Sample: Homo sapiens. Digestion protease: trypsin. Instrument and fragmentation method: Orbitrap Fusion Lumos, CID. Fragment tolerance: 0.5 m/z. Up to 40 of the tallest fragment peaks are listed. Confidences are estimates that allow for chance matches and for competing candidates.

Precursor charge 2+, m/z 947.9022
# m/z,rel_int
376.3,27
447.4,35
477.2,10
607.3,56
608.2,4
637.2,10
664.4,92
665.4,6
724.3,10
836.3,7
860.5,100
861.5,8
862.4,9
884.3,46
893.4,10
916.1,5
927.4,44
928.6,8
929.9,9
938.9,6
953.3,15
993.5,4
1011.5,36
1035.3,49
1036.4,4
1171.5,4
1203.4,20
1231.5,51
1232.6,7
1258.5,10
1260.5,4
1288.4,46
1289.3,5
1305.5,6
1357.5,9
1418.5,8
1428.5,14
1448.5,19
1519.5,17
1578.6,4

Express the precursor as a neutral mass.
1893.790 Da, calculated as (m/z − 1.00728) × 2.

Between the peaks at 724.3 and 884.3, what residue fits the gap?
gap=160.0; residue=cysteine (C) with carbamidomethylation; residue mass=160.0

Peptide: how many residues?
Residue count: 12.

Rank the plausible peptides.
[+229.1629]-SC[+57.0215]C[+57.0215]SC[+57.0215]C[+47.9847]PVGC[+57.0215]AK[+229.1629]
Confidence: good, 90%
Not ruled out: none close

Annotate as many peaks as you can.
376.3 [y_1], 447.4 [y_2], 607.3 [y_3], 664.4 [y_4], 860.5 [y_6], 1011.5 [y_7], 1171.5 [y_8], 1258.5 [y_9], 1418.5 [y_10], 1578.6 [y_11], 477.2 [b_2], 637.2 [b_3], 724.3 [b_4], 884.3 [b_5], 1035.3 [b_6], 1231.5 [b_8], 1288.4 [b_9], 1448.5 [b_10], 1519.5 [b_11], 993.5 [y_7-H2O], 1203.4 [a_8], 1260.5 [a_9], 938.9 [parent-H2O++], 608.2 [y_3 isotope], 665.4 [y_4 isotope], 861.5 [y_6 isotope], 1036.4 [b_6 isotope], 1232.6 [b_8 isotope], 1289.3 [b_9 isotope]

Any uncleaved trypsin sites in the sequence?
Missed sites: 0.